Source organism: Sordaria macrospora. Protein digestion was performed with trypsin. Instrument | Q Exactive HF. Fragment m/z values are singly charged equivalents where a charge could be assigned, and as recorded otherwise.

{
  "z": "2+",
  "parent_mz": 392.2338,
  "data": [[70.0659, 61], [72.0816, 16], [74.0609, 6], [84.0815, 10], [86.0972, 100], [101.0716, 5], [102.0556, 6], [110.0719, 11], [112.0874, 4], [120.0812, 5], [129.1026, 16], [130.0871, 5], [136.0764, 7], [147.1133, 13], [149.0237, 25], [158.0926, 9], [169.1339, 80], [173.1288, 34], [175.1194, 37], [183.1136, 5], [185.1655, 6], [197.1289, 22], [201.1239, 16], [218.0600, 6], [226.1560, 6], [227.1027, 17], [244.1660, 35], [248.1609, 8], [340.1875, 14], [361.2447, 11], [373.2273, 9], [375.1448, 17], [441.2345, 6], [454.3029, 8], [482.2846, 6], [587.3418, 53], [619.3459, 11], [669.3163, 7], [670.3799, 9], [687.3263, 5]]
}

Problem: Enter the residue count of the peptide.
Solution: Residue count: 7.

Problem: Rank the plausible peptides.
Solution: LSEPLPK, probability 98%

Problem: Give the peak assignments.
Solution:
70.0659  Imm-P
84.0815  Imm-K-NH3
86.0972  Imm-L/I
102.0556  Imm-E
129.1026  y1-H2O
130.0871  y1-NH3
147.1133  y1
173.1288  a2
183.1136  b2-H2O
201.1239  b2
226.1560  y2-H2O
227.1027  EP internal
244.1660  y2
340.1875  EPL internal
454.3029  y4
619.3459  b6-H2O
670.3799  y6

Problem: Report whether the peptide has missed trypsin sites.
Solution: None present.